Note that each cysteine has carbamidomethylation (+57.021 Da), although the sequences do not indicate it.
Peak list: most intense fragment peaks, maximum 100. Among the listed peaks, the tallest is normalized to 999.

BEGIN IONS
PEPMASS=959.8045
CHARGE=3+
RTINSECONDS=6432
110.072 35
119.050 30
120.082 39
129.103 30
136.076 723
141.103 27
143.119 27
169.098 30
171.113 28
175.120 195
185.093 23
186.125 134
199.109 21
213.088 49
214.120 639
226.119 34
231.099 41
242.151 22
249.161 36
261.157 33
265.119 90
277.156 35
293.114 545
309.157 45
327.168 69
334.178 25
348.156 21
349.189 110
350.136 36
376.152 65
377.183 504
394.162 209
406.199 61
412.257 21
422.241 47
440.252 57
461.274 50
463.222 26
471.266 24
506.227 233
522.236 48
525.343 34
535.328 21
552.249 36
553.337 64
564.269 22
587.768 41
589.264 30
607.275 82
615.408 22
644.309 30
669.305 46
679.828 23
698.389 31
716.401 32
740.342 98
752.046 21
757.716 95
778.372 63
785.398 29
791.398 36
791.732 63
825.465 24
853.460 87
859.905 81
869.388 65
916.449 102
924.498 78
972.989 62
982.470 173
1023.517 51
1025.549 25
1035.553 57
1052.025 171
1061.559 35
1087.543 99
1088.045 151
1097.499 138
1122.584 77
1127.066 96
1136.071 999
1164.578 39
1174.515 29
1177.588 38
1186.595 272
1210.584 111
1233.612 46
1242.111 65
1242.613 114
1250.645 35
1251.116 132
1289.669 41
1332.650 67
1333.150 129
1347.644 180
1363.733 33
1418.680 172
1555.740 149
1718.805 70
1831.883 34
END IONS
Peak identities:
  110.072 immonium H
  120.082 immonium F
  136.076 immonium Y
  141.103 int(PA-CO)
  169.098 int(PA)
  171.113 int(TP-CO)
  175.120 y1
  186.125 a2
  199.109 int(TP)
  213.088 int(ET-H2O)
  214.120 b2
  226.119 int(PAG)
  231.099 int(ET)
  249.161 int(IY-CO)
  265.119 int(YE-CO)
  277.156 int(IY)
  293.114 int(YE)
  327.168 int(TPAG)
  348.156 int(EAF)
  349.189 a3
  376.152 int(YET-H2O)
  377.183 b3
  394.162 int(YET)
  406.199 int(IYE)
  440.252 int(PAGTI)
  506.227 b4
  522.236 y4
  553.337 int(PAGTIL)
  589.264 b5-H2O
  607.275 b5
  669.305 y5
  740.342 y6
  778.372 y13^2+
  859.905 y14^2+
  869.388 y7
  916.449 y15^2+
  972.989 y16^2+
  982.470 y8
  1023.517 y17^2+
  1052.025 y18^2+
  1087.543 y19^2+
  1088.045 y19^2+ isotope
  1097.499 y9
  1127.066 y20-H2O^2+
  1136.071 y20^2+
  1177.588 y21-H2O^2+
  1186.595 y21^2+
  1210.584 y10
  1242.111 y22-H2O^2+
  1242.613 y22-NH3^2+
  1251.116 y22^2+
  1332.650 y23^2+
  1333.150 y23^2+ isotope
  1347.644 y11
  1418.680 y12
  1555.740 y13
  1718.805 y14
  1831.883 y15
Match: (+43.01)-GIYETPAGTILYHAHLDIEAFTMDR
How sure: 0.99
Modifications: carbamylation on the N-terminus; Error: +3.9 ppm; Explained intensity: 84%

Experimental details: Source organism: Homo sapiens. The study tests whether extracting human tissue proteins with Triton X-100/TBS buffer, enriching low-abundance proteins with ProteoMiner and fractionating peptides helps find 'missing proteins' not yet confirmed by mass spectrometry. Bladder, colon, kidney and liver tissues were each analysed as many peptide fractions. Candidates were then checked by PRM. The sample: material: bladder tissue; method: LC-MS/MS, Q Exactive HF. Proteolysis was carried out with trypsin. Precursors were fragmented using HCD.